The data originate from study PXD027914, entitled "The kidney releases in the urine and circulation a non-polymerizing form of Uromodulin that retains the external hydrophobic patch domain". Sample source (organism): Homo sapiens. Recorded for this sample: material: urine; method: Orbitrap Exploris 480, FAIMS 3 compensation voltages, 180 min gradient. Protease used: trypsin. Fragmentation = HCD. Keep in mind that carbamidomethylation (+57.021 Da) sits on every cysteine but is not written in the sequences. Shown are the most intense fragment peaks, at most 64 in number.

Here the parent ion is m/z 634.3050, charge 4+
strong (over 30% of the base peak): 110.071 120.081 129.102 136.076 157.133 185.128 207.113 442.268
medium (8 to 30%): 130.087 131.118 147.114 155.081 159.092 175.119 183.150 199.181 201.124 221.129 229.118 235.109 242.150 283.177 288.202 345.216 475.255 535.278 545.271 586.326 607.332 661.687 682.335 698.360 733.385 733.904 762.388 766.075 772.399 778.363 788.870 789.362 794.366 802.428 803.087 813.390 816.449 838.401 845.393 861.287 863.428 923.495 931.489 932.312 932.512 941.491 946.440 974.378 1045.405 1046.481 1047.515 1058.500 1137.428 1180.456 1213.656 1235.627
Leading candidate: IASFSQNCDIYPGKDFVQPPTK + a sodium ion in place of a proton (+21.982 Da) (site open)
Match confidence: uncertain
Alternative assignments: none close
Matched peaks:
mz,ion
147.11,y(1)
345.22,y(3)
442.27,y(4)
816.45,y(7)
931.49,y(8)
1213.66,y(11)
607.33,y(11)++
1058.50,y(18)++
185.13,b(2)
1045.41,b(9)
129.10,y(1)-H2O
130.09,y(1)-NH3
157.13,a(2)
283.18,int. PGK
545.27,int. PGKDF
120.08,F immonium
136.08,Y immonium